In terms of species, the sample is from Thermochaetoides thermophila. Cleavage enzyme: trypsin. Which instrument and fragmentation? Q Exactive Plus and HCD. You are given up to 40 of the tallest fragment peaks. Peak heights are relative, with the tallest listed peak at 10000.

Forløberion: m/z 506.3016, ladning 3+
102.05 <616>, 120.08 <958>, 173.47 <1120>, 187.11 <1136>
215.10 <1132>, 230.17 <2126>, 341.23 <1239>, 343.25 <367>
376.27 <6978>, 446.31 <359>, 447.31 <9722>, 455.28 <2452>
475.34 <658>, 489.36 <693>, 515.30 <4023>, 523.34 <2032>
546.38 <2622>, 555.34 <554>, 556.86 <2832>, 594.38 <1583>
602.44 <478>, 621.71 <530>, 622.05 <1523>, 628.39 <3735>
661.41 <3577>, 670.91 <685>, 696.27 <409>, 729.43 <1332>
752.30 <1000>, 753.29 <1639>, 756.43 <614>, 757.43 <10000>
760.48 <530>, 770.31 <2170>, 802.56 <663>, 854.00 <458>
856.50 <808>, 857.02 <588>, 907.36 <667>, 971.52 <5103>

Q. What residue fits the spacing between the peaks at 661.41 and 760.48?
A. A gap of 99.07 fits valine (V), residue mass 99.07.

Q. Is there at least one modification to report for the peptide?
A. Yes. On the peptide: a TMT 6/10/11-plex tag on the N-terminus and a TMT 6/10/11-plex tag on K10.

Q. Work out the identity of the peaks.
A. 376.27 (y1), 447.31 (y2), 546.38 (y3), 661.41 (y4), 760.48 (y5), 343.25 (b1), 515.30 (b3), 628.39 (b4), 757.43 (b5), 856.50 (b6), 971.52 (b7), 729.43 (a5), 187.11 (internal-VD-CO), 215.10 (internal-VD), 102.05 (E immonium), 230.17 (whole tag)

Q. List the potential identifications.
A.
#1 [TMT6plex]-LGDLEVDVAK[TMT6plex] (99%)

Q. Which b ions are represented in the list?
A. b1, b3, b4, b5, b6 and b7.

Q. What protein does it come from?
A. Putative cytoplasm protein (CTHT_0061410, G0SFB0, Chaetomium thermophilum), residues 177 to 186.